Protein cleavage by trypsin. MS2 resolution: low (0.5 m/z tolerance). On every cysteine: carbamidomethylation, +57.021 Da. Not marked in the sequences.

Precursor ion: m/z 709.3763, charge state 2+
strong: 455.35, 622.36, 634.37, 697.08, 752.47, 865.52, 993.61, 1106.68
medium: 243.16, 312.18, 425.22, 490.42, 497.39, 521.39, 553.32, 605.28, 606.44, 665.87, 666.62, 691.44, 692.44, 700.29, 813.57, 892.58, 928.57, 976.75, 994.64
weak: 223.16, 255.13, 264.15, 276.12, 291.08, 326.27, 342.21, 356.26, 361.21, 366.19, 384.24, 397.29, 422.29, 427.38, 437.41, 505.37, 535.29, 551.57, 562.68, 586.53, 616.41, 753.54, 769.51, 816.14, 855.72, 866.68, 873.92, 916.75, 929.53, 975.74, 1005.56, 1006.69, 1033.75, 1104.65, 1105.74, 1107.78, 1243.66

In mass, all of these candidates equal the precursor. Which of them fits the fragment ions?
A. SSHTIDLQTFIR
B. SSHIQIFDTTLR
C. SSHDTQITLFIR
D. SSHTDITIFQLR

SSHIQIFDTTLR, listed as B.

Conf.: near certain, 99%
Interpreted peaks: y4 = 490.42 | y5 = 605.28 | y6 = 752.47 | y7 = 865.52 | y8 = 993.61 | y8 2+ = 497.39 | y9 = 1106.68 | y11 2+ = 665.87 | b3 = 312.18 | b4 = 425.22 | b5 = 553.32 | b7 = 813.57 | b8 = 928.57 | b5-H2O = 535.29 | a4 = 397.29 | y10 2+ or b11 2+ = 622.36 | p-H2O 2+ = 700.29 | y6 iso1 = 753.54 | y7 iso1 = 866.68 | b8 iso1 = 929.53 | y8 iso1 = 994.64 | y9 iso1 = 1107.78